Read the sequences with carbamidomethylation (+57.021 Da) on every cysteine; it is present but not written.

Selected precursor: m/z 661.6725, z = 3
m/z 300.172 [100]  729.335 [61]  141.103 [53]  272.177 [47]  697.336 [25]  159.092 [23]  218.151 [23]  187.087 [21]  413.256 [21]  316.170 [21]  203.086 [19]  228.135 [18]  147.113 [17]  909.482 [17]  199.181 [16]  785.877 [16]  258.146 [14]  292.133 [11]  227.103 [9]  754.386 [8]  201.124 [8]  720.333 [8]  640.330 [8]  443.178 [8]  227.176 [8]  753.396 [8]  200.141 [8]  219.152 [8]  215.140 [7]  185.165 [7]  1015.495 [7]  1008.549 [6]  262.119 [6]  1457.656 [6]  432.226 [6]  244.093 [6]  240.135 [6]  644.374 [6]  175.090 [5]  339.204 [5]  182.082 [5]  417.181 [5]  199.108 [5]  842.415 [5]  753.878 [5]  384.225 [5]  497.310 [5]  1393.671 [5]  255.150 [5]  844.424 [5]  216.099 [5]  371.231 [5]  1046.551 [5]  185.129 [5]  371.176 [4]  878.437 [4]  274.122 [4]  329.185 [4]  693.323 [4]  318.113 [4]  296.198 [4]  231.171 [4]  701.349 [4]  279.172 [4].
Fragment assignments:
147.113: y(1)
218.151: y(2)
878.437: y(8)
1015.495: y(9)
1457.656: y(13)
729.335: y(13)++
785.877: y(14)++
842.415: y(15)++
300.172: b(2)
413.256: b(3)
754.386: b(13)++
200.141: y(2)-H2O
201.124: y(2)-NH3
329.185: y(3)-H2O
701.349: y(7)-CH4SO
1393.671: y(13)-CH4SO
697.336: y(13)-CH4SO++
720.333: y(13)-H2O++
753.878: y(14)-CH4SO++
272.177: a(2)
199.108: int(PE-CO)
199.181: int(IL-CO)
227.103: int(PE)
227.176: int(IL)
443.178: int(PETD)
693.323: int(PETDHL)
159.092: immonium W
Putative peptide: LWILPETDHLM(+15.99)AAEEAK (0.99)
Molecular formula: C89H139N21O28S
Calculated monoisotopic mass: 1981.9819 Da
Precursor error: +6.9 ppm
Share of listed intensity explained: 58%
Cleavages seen: 8 of 16
Protein: Reticulocalbin-3 (NEMVEDRAFT_v1g190767, A7SKE6)
Organism: Nematostella vectensis
Measured neutral mass: 1981.996 Da
Residues whose order the peaks leave open: L1-W2, P5-D8, L10-A13

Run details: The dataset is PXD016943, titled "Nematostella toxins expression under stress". The biological source of the sample is Nematostella vectensis. Conditions of this sample: material: whole polyps (3 females pooled); strain: North Carolina population; treatment: control (20 °C, normal conditions). Peptides were produced with trypsin as the protease. Instrument used: Q Exactive. Fragmentation used: HCD.